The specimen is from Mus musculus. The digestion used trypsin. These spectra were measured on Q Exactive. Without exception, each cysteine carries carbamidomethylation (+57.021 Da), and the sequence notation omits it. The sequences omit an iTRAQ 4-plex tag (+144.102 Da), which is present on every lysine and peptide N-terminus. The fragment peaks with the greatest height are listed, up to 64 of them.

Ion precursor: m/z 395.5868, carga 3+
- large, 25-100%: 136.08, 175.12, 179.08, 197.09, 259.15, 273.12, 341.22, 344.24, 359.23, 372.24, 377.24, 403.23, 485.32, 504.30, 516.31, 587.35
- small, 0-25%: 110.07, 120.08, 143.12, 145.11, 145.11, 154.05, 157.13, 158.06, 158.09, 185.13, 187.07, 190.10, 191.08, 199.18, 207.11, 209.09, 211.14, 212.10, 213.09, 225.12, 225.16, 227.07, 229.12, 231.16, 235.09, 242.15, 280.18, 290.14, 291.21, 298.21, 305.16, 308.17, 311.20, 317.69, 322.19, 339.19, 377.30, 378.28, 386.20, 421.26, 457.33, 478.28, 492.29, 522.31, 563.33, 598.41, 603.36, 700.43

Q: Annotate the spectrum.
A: whole tag (145.11) | int(IA-28) (157.13) | y1-17 (158.09) | y1 (175.12) | int(IA) (185.13) | int(ID) (229.12) | a1 (231.16) | b1 (259.15) | y2-17 (273.12) | y2 (290.14) | int(IIA) (298.21) | a2 (344.24) | b2 (372.24) | y3-17 (386.20) | y3 (403.23) | a3 (457.33) | b3 (485.32) | y4 (516.31) | y5 (587.35) | b4 (598.41) | y6 (700.43)

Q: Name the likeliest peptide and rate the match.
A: NIIIALIDR - very high

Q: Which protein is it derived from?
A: Vacuolar protein sorting-associated protein 35 (Vps35, Q9EQH3), residues 297 to 305.